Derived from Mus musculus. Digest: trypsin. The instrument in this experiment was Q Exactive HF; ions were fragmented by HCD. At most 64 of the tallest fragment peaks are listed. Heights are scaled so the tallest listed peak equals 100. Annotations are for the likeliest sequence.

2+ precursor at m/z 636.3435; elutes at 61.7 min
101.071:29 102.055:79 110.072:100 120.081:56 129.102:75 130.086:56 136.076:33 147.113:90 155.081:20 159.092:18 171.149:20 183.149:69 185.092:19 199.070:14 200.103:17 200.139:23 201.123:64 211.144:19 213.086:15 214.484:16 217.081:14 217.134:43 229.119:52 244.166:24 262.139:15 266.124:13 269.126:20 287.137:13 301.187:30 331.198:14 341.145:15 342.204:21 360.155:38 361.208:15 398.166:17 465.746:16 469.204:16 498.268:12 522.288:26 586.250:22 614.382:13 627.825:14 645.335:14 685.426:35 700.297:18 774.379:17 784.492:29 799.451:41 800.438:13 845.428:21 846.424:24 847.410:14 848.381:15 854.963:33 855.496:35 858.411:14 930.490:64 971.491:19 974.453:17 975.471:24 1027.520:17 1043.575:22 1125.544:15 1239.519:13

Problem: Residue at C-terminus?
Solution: It is lysine (K).

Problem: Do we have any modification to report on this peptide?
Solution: The answer is no.

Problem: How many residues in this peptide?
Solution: The peptide is 11 residues long.

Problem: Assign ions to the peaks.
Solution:
* 147.113 = y1
* 301.187 = y3
* 799.451 = y7
* 930.490 = y8
* 465.746 = y8++
* 1043.575 = y9
* 522.288 = y9++
* 229.119 = b2
* 342.204 = b3
* 858.411 = b7
* 971.491 = b8
* 129.102 = y1-H2O
* 130.086 = y1-NH3
* 201.123 = a2
* 627.825 = prec-NH3++

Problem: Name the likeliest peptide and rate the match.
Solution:
* DLLMNDRLPGK, confident, 99%

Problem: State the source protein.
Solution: Sister chromatid cohesion protein PDS5 homolog B (Pds5b, Q4VA53), residues 796 to 806.